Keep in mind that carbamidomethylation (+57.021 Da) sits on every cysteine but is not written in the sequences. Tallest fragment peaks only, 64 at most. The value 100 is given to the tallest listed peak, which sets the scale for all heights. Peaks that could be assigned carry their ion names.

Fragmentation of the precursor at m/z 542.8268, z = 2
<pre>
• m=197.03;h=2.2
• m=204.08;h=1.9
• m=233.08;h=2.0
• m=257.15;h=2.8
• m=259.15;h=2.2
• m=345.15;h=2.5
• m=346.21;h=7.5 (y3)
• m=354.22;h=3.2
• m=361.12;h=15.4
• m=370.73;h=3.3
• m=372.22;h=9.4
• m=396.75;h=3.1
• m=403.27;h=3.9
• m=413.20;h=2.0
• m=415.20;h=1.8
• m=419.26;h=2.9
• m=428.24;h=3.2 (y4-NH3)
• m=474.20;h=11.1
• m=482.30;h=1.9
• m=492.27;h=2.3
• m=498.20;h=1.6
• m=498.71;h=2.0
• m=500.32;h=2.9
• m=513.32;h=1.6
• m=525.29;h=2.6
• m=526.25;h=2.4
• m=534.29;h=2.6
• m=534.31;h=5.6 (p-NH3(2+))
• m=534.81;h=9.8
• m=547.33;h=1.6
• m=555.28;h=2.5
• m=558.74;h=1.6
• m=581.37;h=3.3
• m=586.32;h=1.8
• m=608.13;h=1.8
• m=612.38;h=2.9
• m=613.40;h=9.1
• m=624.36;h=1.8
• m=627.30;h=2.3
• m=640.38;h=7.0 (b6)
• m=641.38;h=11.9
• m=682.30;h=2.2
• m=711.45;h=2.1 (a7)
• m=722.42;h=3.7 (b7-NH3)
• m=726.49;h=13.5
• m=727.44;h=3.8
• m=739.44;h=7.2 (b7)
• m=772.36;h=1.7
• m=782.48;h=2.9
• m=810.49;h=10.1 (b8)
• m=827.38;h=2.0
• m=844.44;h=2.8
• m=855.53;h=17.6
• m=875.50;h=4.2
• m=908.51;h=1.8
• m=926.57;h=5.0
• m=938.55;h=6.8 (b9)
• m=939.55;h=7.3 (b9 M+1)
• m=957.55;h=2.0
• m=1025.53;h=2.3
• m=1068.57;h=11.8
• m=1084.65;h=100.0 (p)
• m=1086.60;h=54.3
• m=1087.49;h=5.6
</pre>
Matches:
* RIAAEVVAQK (highly likely, 90%)
Mods: none
Formula: C47H85N15O14
Calculated monoisotopic mass: 1083.6400 Da
Share of listed intensity explained: 37%
Backbone bonds with an ion: 4 of 9
Organism: Caulobacter vibrioides
Neutral mass: 1083.639 Da
Stretches of unproven order: R1-V6
Probable second peptide in the scan: CAEILKPGAK, 2+, precursor 543.80. Ions: 361.12 b3; 474.20 b4; 613.40 y6; 726.49 y7; 926.57 y9

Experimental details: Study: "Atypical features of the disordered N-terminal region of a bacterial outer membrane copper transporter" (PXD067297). Taxonomy: Caulobacter vibrioides NA1000. The proteins underwent trypsin digestion. Data acquired on timsTOF Pro.